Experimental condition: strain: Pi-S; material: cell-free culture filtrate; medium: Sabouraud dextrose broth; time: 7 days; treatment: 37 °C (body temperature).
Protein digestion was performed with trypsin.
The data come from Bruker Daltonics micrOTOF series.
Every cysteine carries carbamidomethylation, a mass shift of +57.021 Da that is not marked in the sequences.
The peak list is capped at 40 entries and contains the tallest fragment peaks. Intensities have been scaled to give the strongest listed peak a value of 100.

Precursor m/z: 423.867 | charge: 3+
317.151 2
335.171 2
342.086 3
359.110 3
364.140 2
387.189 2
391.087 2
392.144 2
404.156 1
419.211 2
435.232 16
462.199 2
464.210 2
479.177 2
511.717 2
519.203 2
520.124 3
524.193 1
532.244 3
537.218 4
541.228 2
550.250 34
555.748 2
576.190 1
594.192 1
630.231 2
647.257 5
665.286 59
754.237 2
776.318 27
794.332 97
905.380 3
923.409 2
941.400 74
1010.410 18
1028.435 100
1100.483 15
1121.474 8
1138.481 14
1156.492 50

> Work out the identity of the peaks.
435.232 [y3] | 665.286 [y5] | 794.332 [y6] | 941.400 [y7] | 1028.435 [y8] | 1156.492 [y10] | 532.244 [y4-H2O] | 776.318 [y6-H2O] | 462.199 [y7-H2O++] | 1010.410 [y8-H2O] | 541.228 [y9-H2O++] | 1138.481 [y10-H2O] | 392.144 [int. FED] | 404.156 [int. DCK] | 479.177 [int. SFED]

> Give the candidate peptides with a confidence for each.
1. LGASFEDDCKK - almost certain, 99%

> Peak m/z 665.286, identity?
The ion at m/z 665.286 is y5, corresponding to the last 5 residues (DDCKK), charge 1+.

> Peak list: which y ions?
y3, y5, y6, y7, y8 and y10.

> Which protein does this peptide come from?
Elicitin (P43SY_003511, A0AAD5LSZ2, Pythium insidiosum), residues 98 to 108.